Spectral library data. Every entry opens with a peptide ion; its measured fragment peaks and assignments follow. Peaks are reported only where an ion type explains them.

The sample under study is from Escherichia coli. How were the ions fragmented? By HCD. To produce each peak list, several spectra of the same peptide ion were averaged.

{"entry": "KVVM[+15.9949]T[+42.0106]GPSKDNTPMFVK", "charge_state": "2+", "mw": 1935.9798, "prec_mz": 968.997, "peaks": {"101.108": [9, "a1"],"120.081": [20, "imm. F"],"129.102": [100, "y1-H2O"],"130.086": [15, "y1-NH3"],"147.113": [25, "y1"],"210.160": [9, "b2-H2O"],"228.170": [14, "b2"],"246.181": [18, "y2"],"309.228": [10, "b3-H2O"],"313.186": [6, "int PSK"],"327.238": [12, "b3"],"376.168": [23, "int PMF"],"393.249": [19, "y3"],"410.276": [11, "b4-CH4SO"],"621.342": [26, "y5"],"836.433": [7, "y7"],"951.458": [7, "y8"],"1263.636": [8, "y11"]}}
Confidence: high

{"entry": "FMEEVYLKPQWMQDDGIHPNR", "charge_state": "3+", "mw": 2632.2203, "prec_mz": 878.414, "peaks": {"120.081": [58, "imm. F"],"136.076": [31, "imm. Y"],"175.119": [29, "y1"],"251.122": [100, "a2"],"279.116": [31, "b2"],"386.215": [72, "y3"],"408.160": [28, "b3"],"523.272": [32, "y4"],"693.378": [45, "y6"],"797.369": [43, "y13^2"],"861.418": [32, "y14^2"],"999.487": [34, "y16^2"],"1182.540": [25, "y10"],"1593.725": [73, "y13"]}}
Confidence: high